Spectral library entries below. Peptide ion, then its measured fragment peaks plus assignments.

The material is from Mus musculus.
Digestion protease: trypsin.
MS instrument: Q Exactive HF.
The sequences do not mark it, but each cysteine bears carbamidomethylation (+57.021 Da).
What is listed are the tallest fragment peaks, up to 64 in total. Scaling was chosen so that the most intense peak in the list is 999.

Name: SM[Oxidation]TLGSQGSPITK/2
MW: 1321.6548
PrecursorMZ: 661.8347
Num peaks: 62
101.071 35 imm(Q)
110.071 142
110.134 27
120.081 53
125.586 27
129.102 59 y1-H2O+
130.086 49 y1-NH3+
136.039 220
136.076 29
143.081 103
147.113 120 y1+
154.050 398
159.603 28
169.133 41
171.076 51 b2-CH4SO+
175.119 50
187.144 57 internal TL-CO
195.087 30
197.128 38 internal TL-H2O
200.037 113
210.025 593
212.021 171
215.138 121 internal TL
218.048 60
230.150 29 y2-H2O+
233.132 54
235.075 614 b2+
248.160 250 y2+
262.151 326
272.123 62 b3-CH4SO+
292.096 32
303.957 91
318.111 402 b3-H2O+
336.122 491 b3+
377.179 46
403.200 60
405.181 33
431.195 135 b4-H2O+
458.297 529 y4+
479.746 46
480.183 35
519.463 37
535.795 48 y11-H2O++
597.897 33
602.352 223 y6+
607.536 33
608.874 37
608.924 84
619.343 57
620.827 44
627.309 33
629.839 73 precursor-CH4SO++
630.282 42
653.330 34
713.386 41 y7-NH3+
716.376 43
817.443 243 y8+
856.451 110 y9-H2O+
874.464 999 y9+
987.550 289 y10+
1070.584 52 y11-H2O+
1088.593 362 y11+
Posterior probability: 0.99

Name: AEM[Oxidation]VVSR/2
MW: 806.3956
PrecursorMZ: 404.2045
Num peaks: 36
102.055 262 imm(E)
110.072 191
129.102 56
155.081 255
167.081 63
173.092 999 a2+
175.119 226 y1+
187.144 317
195.076 42
201.087 468 b2+
214.679 87
214.694 141
214.705 93
219.116 138
245.123 43 y2-NH3+
255.086 177
259.075 150
262.151 358 y2+
262.646 46
272.166 395 y5-CH4SO++
304.166 76 y5++
327.682 59
330.111 60 b3-H2O+
348.122 196 b3+
354.194 157
358.143 54
361.219 653 y3+
372.207 327 precursor-CH4SO++
386.194 76
447.193 48 b4+
460.288 943 y4+
470.272 50
516.301 69
543.325 913 y5-CH4SO+
593.235 298
607.324 600 y5+
Posterior probability: 0.99

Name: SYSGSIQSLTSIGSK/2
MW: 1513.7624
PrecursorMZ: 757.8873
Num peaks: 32
113.596 64
129.102 118 y1-H2O+
136.075 213 imm(Y)
147.113 213 y1+
159.092 99
167.377 79
185.092 90
223.108 999 a2+
239.094 67
241.019 66
251.102 358 b2+
277.060 67
291.165 274 y3+
299.061 301
355.070 102
359.028 229
415.037 68
446.169 84
464.175 95 b5-H2O+
482.186 74 b5+
491.285 77 y5+
592.328 236 y6+
628.375 92
666.100 80
666.156 174
792.447 502 y8+
813.457 74
903.478 254 y9-NH3+
920.502 398 y9+
1033.580 80 y10+
1177.633 76 y12+
1264.669 260 y13+
Posterior probability: 0.99

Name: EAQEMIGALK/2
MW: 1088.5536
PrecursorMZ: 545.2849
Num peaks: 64
101.071 549 imm(Q)
102.055 175 a1+
104.053 50 imm(M)
120.081 50
128.107 222
129.066 134 internal GA
129.102 247 y1-H2O+
130.086 158 y1-NH3+
136.076 48
147.113 443 y1+
155.081 436
173.092 398 a2+
173.129 130
175.119 275
183.076 444 b2-H2O+
183.113 93
197.129 51
200.103 249 internal AQ
201.087 111 b2+
201.124 183
215.139 119
225.123 56
229.118 112
241.082 241
242.150 132 internal IGA
243.134 43
258.108 236 internal QE
260.197 348 y2+
283.139 47
293.070 54
311.135 703 b3-H2O+
329.088 104
329.145 54 b3+
331.211 44
331.232 160 y3+
347.098 89
369.046 157
372.124 86
373.190 50 internal MIGA
387.057 233
388.255 999 y4+
402.246 90
423.151 149
427.233 54
436.239 320 y8-H2O++
440.178 419 b4-H2O+
501.339 522 y5+
502.233 43 internal QEMI
531.288 39
542.229 41
630.393 42
632.381 480 y6+
645.330 129
646.325 122
731.440 112
743.412 194 y7-H2O+
758.412 38
761.423 633 y7+
805.385 130
854.443 55
860.481 122
872.455 242 y8-NH3+
889.482 181 y8+
975.511 153
Posterior probability: 0.99